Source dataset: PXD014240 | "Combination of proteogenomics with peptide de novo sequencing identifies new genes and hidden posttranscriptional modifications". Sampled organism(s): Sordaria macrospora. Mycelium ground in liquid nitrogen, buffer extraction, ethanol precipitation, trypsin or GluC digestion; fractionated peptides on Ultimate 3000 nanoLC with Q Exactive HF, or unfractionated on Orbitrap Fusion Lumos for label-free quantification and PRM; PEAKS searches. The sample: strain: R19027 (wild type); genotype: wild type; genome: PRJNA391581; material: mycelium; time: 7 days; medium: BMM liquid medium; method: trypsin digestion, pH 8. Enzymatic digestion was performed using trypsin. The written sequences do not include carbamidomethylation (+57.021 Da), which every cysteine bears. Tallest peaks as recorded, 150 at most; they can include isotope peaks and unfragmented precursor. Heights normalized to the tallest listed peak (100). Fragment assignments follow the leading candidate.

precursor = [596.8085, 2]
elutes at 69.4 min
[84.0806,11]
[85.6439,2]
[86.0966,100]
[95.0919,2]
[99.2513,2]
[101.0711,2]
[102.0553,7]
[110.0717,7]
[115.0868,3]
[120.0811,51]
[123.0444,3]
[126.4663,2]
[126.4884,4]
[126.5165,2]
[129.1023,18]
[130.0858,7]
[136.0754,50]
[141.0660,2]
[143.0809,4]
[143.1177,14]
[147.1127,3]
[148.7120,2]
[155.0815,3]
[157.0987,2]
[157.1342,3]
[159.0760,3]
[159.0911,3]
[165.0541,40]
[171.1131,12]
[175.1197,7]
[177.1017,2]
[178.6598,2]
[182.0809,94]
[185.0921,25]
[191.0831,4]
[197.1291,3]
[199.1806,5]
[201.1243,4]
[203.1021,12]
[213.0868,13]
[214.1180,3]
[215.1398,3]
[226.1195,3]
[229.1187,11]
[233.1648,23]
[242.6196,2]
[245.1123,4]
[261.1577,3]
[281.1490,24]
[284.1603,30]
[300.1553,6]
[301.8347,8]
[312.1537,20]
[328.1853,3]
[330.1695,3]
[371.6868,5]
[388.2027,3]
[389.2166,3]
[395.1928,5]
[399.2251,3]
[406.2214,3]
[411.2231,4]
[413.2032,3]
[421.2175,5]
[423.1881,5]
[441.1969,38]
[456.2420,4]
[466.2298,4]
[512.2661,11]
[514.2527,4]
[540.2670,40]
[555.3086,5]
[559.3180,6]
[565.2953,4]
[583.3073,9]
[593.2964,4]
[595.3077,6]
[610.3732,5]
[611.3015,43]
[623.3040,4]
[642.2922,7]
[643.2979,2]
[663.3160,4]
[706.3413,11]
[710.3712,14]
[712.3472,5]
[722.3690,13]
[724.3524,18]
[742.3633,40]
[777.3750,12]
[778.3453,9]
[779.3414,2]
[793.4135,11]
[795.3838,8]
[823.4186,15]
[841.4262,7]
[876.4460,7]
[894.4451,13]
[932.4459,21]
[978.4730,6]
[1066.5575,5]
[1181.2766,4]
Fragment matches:
182.08	y1 +Y
281.15	y2 +V
203.10	b2 +TT
399.23	b4 +VP
514.25	b5 +D
742.36	b7 +VE
841.43	b8 +V
185.09	b2-H2O
284.16	b3-H2O
724.35	b7-H2O
823.42	b8-H2O
894.45	b9-H2O
300.16	int EVA
312.15	int VPD
328.19	int VEV
411.22	int VPDV
413.20	int TVPD
441.20	int PDVE
540.27	int PDVEV
611.30	int PDVEVA
102.06	imm E
136.08	imm Y
Potential peptides:
* TTVPDVEVAVY | almost certain, 99%
Mods: none
Chemical formula: C54H85N11O19
Monoisotopic mass: 1191.6023 Da
Intensity explained: 44%
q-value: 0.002
From protein: Uncharacterized protein (SMACR_09183, A0A8S8ZJQ0)
Species: Sordaria macrospora
Observed mass: 1191.602 Da
Specificity: one end was not made by the enzyme